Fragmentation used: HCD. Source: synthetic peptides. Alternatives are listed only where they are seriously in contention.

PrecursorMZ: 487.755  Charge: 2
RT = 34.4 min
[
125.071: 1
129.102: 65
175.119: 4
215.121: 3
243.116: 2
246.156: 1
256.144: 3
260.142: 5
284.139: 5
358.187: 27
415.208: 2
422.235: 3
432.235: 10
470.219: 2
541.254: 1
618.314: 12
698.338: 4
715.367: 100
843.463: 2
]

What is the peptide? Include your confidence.
MKPWWAR (prob. 0.99)

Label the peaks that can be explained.
- 175.12: y1 +R
- 246.16: y2 +A
- 432.24: y3 +W
- 618.31: y4 +W
- 715.37: y5 +P
- 358.19: y5++
- 843.46: y6 +K
- 422.24: y6++
- 260.14: b2 +MK
- 415.21: y3-NH3
- 698.34: y5-NH3
- 243.12: b2-NH3
- 256.14: int. PW-CO
- 284.14: int. PW
- 470.22: int. PWW
- 541.25: int. PWWA